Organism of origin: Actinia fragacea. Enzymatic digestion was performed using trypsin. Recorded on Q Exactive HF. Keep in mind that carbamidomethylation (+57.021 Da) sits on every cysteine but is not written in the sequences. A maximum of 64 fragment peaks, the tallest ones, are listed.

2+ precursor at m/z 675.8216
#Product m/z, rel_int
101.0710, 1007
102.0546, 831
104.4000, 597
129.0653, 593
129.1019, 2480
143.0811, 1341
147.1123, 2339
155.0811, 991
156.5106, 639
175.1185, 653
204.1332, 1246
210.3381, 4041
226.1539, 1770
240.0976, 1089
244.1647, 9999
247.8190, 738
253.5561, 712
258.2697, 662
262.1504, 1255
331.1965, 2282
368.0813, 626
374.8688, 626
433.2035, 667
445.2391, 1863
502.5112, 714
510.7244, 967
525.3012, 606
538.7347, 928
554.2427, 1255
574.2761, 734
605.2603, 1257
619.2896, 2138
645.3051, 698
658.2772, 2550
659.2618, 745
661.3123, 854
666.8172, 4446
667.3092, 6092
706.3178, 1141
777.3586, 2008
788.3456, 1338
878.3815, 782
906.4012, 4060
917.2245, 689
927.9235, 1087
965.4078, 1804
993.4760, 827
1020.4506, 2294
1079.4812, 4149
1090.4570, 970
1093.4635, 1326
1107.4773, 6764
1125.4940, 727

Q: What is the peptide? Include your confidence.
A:
1. RGGSNFSAENSPK (prob. 99%)

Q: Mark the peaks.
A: y1 = 147.11 | y2 = 244.16 | y3 = 331.20 | y4 = 445.24 | y5 = 574.28 | y9 = 993.48 | b6 = 619.29 | b7 = 706.32 | b8 = 777.36 | b9 = 906.40 | b10 = 1020.45 | b10++ = 510.72 | b11 = 1107.48 | b11++ = 554.24 | y1-H2O = 129.10 | y2-H2O = 226.15 | b11-NH3 = 1090.46 | a11 = 1079.48 | precursor-H2O++ = 666.82 | precursor-NH3++ = 667.31 | imm. E = 102.05

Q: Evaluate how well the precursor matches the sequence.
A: Theory gives m/z 675.8235; the error is then -2.8 ppm.

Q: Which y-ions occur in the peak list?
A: y1, y2, y3, y4, y5 and y9.

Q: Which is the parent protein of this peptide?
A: PDZ domain-containing protein GIPC1-like (LOC116293059, A0A6P8HKH9, Actinia tenebrosa), residues 6 to 18.